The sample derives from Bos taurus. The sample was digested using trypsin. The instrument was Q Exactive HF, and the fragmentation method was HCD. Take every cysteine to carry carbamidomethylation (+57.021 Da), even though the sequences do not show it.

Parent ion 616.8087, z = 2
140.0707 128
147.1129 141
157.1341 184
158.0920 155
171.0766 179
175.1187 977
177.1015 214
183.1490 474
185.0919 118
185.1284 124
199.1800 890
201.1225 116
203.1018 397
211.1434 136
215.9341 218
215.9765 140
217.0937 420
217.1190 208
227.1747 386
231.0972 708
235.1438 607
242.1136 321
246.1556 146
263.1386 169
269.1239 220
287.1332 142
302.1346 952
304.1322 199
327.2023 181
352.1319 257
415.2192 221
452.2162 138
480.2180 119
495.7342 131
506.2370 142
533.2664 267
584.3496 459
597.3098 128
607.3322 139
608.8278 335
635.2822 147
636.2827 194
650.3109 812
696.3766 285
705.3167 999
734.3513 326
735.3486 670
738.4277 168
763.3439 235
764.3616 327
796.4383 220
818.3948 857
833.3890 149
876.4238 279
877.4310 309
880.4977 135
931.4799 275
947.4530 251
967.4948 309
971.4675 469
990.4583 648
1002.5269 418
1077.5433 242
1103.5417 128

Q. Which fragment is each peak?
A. {"y1 +R": 175.1187, "y4 +EQT": 533.2664, "y6 +GD": 705.3167, "y7 +L": 818.3948, "y8 +L": 931.4799, "y9 +A": 1002.5269, "b2 +TE": 231.0972, "b3 +A": 302.1346, "b4 +L": 415.2192, "y1-NH3": 158.0920, "a2": 203.1018}

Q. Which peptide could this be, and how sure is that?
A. {"TEALLGDEQTR": "99%"}

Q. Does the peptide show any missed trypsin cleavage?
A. None were missed.

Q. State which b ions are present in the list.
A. b2, b3 and b4.

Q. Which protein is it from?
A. Ribosome binding protein 1 (RRBP1, F1MDC1), residues 1439 to 1449.

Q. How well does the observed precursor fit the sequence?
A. Against the calculated m/z of 616.8095, the error is -1.3 ppm.